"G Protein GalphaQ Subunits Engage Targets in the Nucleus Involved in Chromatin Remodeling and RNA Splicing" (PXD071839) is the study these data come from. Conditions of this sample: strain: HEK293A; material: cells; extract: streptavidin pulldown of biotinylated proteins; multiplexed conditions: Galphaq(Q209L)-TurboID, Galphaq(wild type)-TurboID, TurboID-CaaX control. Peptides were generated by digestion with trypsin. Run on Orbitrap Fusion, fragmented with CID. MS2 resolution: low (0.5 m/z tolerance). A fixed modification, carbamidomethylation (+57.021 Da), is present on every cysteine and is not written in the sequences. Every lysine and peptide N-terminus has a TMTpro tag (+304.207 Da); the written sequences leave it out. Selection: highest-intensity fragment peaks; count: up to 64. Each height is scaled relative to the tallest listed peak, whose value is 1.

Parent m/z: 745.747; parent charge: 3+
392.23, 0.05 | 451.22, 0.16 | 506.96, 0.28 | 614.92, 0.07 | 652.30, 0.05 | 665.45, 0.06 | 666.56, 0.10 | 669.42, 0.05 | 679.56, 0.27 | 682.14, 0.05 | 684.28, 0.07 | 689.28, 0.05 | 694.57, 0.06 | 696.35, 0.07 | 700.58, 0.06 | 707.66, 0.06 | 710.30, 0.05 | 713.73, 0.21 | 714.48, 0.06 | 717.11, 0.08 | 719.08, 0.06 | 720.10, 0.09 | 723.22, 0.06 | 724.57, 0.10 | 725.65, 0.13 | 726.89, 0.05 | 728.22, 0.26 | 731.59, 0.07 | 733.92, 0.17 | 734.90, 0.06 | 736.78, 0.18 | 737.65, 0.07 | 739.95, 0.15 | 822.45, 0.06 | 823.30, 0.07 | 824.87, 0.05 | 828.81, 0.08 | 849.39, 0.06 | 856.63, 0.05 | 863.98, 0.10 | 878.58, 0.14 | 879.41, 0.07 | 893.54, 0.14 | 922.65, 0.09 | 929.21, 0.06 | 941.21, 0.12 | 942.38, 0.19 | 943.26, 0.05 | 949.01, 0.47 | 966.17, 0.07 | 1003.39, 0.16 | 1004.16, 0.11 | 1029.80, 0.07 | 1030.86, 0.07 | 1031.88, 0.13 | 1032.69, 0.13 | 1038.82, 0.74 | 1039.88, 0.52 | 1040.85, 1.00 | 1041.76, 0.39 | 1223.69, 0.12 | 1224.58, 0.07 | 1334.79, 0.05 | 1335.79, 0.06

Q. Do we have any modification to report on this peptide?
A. Negative.

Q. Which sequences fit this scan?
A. SSLGNDETDKEK
Confidence: 99%

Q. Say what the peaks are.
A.
| m/z | ion |
|---|---|
| 506.96 | y3^2 |
| 679.56 | y6^2 |
| 728.22 | y7-18^2 |
| 736.78 | y7^2 |
| 451.22 | y1 or a2 |
| 739.95 | parent-18^3 |
| 878.58 | b6 |
| 1223.69 | b9 |
| 922.65 | y11^2 |
| 828.81 | b10^2 |
| 1224.58 | b9 13C |
| 879.41 | b6 13C |
| 614.92 | y5^2 |
| 822.45 | y9^2 |
| 392.23 | b1 |

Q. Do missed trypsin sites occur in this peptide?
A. Missed cleavage count: 1; located after K10.

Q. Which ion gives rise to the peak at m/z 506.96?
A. The signal at m/z 506.96 is annotated y3^2: the last 3 residues (KEK), charge 2+.